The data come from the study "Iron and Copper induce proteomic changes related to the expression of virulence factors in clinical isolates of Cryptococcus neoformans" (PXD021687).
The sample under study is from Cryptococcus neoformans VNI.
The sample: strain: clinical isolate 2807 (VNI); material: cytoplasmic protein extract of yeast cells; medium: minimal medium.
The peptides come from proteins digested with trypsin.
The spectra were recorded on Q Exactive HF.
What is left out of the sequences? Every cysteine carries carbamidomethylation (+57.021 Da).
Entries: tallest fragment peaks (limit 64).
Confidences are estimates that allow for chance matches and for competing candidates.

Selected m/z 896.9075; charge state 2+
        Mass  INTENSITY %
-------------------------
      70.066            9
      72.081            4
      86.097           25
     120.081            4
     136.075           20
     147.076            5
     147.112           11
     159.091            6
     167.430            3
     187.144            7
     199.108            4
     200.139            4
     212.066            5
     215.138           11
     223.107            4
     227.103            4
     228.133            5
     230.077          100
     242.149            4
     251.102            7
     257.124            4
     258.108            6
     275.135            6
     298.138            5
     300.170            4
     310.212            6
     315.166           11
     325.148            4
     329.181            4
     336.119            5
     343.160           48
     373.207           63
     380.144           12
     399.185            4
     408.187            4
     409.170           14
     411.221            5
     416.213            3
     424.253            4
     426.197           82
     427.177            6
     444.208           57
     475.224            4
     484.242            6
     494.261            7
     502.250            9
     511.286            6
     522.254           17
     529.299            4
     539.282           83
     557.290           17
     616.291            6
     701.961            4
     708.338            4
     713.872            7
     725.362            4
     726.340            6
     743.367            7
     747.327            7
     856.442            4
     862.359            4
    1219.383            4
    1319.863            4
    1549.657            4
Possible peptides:
1. DNLTLWTSDMNEPEK, near certain
Modifications: none
Monoisotopic mass: 1791.7985 Da
Error: +1.1 ppm
Explained intensity: 77%
Bonds covered: 11 of 14
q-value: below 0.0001
Neutral mass: 1791.800 Da
Stretches of unproven order: D1-N2, T7-S8, P13-E14
Marked peaks:
- 147.112: y1
- 373.207: y3
- 502.250: y4
- 616.291: y5
- 747.327: y6
- 862.359: y7
- 230.077: b2
- 343.160: b3
- 444.208: b4
- 557.290: b5
- 743.367: b6
- 484.242: y4-H2O
- 212.066: b2-H2O
- 325.148: b3-H2O
- 426.197: b4-H2O
- 427.177: b4-NH3
- 539.282: b5-H2O
- 725.362: b6-H2O
- 726.340: b6-NH3
- 315.166: a3
- 416.213: a4
- 529.299: a5
- 187.144: internal LT-CO
- 199.108: internal EP-CO
- 200.139: internal NL-CO
- 215.138: internal LT
- 227.103: internal EP
- 228.133: internal NL
- 300.170: internal LW
- 329.181: internal NLT
- 70.066: imm(P)
- 86.097: imm(L/I)
- 159.091: imm(W)